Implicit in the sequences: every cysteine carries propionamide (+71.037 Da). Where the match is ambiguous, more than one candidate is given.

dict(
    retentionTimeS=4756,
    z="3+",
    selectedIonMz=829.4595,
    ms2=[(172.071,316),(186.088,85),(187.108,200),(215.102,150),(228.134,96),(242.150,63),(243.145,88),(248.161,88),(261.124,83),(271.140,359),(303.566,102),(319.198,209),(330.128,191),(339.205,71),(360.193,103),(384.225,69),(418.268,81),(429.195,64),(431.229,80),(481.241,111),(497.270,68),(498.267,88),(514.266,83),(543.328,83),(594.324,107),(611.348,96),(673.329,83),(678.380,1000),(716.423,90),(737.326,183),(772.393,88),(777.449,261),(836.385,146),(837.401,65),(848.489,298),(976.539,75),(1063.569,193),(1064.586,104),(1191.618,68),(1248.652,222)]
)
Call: GNVINISSLVGAIGQSQAVPYVATK
Reliability: 99%
Next best: none close
Mods: none | Chemical formula: C110H184N30O35 | Bond coverage: 15 of 24 | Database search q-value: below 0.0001 | Protein match: L-fucose dehydrogenase (HSD17B14, Q9MYP6) | Residues: 134-158 | Species: Bos taurus | Observed mass: 2485.357 Da | Residues whose order the peaks leave open: G1-N2, S7-I13, P20-Y21, T24-K25
Ion assignments: 172.071 [b2], 186.088 [internal GQ], 228.134 [internal IN], 242.150 [internal GAI], 243.145 [a3], 248.161 [y2], 261.124 [internal PY], 271.140 [b3], 319.198 [y3], 360.193 [internal VPY], 384.225 [b4], 418.268 [y4], 431.229 [internal AVPY], 481.241 [b5-NH3], 498.267 [b5], 594.324 [b6-NH3], 611.348 [b6], 678.380 [y6], 777.449 [y7], 848.489 [y8], 976.539 [y9], 1063.569 [y10], 1191.618 [y11], 1248.652 [y12]

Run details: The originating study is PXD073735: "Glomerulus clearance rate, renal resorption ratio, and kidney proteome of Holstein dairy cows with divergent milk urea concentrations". Material from Bos taurus was analysed. Sample details: strain: German Holstein; material: kidney cortex and medulla; medium: total mixed ration, 15% crude protein. Proteins were subjected to digestion with trypsin. The instrument was Q Exactive HF.